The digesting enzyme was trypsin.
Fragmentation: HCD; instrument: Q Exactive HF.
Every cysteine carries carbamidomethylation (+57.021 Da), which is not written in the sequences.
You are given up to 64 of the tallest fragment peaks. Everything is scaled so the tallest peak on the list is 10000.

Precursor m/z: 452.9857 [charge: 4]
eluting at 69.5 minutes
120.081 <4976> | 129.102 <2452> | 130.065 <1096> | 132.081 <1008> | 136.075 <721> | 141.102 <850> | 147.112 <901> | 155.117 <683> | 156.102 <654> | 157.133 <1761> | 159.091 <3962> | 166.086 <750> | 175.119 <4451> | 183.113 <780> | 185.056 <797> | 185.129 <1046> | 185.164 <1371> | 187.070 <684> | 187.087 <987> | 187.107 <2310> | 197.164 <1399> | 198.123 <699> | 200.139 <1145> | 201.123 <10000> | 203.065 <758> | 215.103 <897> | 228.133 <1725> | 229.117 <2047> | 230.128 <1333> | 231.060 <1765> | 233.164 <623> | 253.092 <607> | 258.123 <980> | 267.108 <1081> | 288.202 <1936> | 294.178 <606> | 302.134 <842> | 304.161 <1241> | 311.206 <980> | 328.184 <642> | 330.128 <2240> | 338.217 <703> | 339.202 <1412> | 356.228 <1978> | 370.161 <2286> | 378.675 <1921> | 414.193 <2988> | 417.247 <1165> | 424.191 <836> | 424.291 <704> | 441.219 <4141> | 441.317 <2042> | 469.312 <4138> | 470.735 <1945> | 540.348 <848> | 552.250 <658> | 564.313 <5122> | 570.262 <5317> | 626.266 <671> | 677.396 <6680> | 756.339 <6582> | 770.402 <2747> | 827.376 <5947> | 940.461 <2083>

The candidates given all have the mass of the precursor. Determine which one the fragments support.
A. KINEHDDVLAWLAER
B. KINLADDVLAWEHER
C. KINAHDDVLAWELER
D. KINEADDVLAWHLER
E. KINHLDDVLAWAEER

Result: B, KINLADDVLAWEHER.

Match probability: 0.99
Marked peaks:
175.119  y1
304.161  y2
441.219  y3
570.262  y4
756.339  y5
378.675  y5²⁺
827.376  y6
414.193  y6²⁺
940.461  y7
470.735  y7²⁺
356.228  b3
469.312  b4
540.348  b5
770.402  b7
424.191  y3-NH3
552.250  y4-H2O
370.161  y5-NH3²⁺
338.217  b3-H2O
339.202  b3-NH3
441.317  a4
157.133  internal LA-CO
185.129  internal LA
187.070  internal AD
187.107  internal DV-CO
200.139  internal IN-CO
203.065  internal DD-CO
215.103  internal DV
228.133  internal IN
230.128  internal AW-CO
231.060  internal DD
258.123  internal AW
267.108  internal EH
328.184  internal DVL
330.128  internal DDV
159.091  W immonium